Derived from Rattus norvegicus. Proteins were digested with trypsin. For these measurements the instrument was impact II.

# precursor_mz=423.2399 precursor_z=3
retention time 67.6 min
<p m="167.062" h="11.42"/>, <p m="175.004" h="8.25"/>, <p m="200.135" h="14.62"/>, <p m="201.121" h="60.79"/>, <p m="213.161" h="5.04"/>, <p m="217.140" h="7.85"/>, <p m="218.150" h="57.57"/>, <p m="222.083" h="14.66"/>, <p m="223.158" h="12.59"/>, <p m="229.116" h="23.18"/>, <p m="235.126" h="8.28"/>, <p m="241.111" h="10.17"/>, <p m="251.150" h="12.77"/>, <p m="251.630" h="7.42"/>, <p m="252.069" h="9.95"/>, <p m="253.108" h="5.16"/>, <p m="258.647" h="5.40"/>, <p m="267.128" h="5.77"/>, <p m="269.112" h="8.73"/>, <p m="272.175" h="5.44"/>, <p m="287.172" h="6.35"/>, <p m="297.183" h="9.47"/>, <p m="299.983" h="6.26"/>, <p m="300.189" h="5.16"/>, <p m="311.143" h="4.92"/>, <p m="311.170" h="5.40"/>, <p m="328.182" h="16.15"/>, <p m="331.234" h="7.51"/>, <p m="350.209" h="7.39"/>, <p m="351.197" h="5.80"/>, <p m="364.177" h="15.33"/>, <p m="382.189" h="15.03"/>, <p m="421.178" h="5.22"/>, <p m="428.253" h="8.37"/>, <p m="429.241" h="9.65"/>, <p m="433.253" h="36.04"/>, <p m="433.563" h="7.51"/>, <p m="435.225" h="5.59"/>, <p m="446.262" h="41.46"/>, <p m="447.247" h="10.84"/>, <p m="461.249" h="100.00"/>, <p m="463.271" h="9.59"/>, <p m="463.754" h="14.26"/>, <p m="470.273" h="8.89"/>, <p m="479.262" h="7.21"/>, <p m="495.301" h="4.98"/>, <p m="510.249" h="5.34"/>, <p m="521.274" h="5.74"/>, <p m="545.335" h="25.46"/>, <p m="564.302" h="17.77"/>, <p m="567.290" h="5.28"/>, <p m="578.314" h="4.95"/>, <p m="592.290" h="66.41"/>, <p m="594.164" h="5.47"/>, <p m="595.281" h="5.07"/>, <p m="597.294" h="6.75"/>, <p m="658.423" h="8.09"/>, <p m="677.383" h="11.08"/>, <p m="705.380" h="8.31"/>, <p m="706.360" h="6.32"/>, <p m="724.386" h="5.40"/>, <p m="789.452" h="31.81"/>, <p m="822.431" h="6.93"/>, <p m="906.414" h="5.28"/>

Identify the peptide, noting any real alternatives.
EVLHMLVDLAK
Conf.: firm

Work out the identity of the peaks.
218.15	y2
331.23	y3
446.26	y4
545.34	y5
658.42	y6
789.45	y7
463.75	y8^2+
229.12	b2
479.26	b4
428.25	y4-H2O
429.24	y4-NH3
461.25	b4-H2O
592.29	b5-H2O
705.38	b6-H2O
201.12	a2
213.16	internal-VL
251.15	internal-LH
382.19	internal-LHM

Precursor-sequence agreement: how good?
m/z (calc) = 423.2408; error = -2.1 ppm.

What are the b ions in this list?
b2 and b4.